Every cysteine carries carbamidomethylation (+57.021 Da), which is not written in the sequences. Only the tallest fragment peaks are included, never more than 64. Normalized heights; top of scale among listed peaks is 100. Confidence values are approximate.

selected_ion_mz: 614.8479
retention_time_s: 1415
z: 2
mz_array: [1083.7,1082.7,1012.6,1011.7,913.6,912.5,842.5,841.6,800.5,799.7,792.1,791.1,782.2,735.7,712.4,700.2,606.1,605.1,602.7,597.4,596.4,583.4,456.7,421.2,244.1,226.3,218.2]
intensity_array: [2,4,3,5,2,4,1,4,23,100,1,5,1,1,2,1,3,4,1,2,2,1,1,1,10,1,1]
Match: RELAIEEAVAK, probability 90%
Mods: none; Formula: C53H93N15O18; Calculated mass: 1227.6823 Da; Bonds covered: 5 of 10; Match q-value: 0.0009; Protein match: Uncharacterized protein YpbS (ypbS, P54160); Protein positions: 29-39; Organism: Bacillus subtilis; Measured neutral mass: 1227.681 Da; Peptide ends: one end was not made by the enzyme; Order not fixed by the main ion series: R1-I5
Identified fragments:
218.2 y2
583.4 b5
841.6 b7
842.5 b7 13C
912.5 b8
913.6 b8 13C
1011.7 b9
1012.6 b9 13C
1082.7 b10
1083.7 b10 13C

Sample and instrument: Species: Bacillus subtilis subsp. subtilis str. 168. Conditions of this sample: strain: 168 trp+; material: cells (intracellular proteins); extract: Lys-C digest; method: LTQ Orbitrap Elite, CID. MS/MS fragmentation: CID. The fragment scans are low resolution (about ±0.5 m/z).